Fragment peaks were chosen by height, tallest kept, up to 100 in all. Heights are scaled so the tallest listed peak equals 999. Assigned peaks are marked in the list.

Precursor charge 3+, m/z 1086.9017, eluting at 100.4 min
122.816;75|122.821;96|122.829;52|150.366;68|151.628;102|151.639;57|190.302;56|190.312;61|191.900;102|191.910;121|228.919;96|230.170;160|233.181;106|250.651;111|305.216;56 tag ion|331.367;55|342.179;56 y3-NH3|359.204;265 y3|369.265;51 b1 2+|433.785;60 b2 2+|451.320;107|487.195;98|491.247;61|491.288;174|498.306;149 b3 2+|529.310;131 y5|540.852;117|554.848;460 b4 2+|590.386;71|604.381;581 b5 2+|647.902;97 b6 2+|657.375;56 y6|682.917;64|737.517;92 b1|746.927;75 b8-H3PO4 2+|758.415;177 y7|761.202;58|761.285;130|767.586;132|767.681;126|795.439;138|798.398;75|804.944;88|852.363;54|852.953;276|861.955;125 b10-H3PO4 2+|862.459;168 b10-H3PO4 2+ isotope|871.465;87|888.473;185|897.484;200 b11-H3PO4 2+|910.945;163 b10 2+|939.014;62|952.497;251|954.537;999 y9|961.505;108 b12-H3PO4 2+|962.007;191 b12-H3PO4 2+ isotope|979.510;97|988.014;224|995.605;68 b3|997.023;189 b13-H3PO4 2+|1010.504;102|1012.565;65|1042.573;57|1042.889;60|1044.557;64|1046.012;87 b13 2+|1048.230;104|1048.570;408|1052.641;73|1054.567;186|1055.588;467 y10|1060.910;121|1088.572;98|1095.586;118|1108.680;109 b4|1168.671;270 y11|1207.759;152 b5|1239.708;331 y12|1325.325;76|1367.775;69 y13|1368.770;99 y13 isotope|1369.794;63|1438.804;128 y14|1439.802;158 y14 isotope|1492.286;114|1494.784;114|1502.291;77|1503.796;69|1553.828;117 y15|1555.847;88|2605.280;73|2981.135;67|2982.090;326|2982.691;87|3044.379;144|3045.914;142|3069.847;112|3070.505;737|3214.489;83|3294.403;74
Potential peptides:
  [+304.2071]-K[+304.2071]EELVSS[+79.9663]EDDAQALTPVTQGLPSR, high, 85%
  [+304.2071]-K[+304.2071]EELVS[+79.9663]SEDDAQALTPVTQGLPSR, very low, 10%
Formula: C124[13C]14H231N32[15N]4O51P; Monoisotopic mass: 3257.6678 Da; Error: +4.8 ppm; Matched intensity: 45%; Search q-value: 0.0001; From protein: E3 ubiquitin-protein ligase BRE1B (Rnf40, Q3U319); Position in protein: 579-602; Neutral mass: 3257.683 Da; Residues the ladder does not order: S7-D9, P16-V17, G20-L21, P22-R24

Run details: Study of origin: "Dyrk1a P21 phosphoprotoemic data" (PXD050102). Organism of origin: Mus musculus. Experimental condition: material: whole brain; time: postnatal day 21; extract: phosphopeptide immunoaffinity enrichment. Digestion enzyme: trypsin. Setup: Orbitrap Fusion, HCD.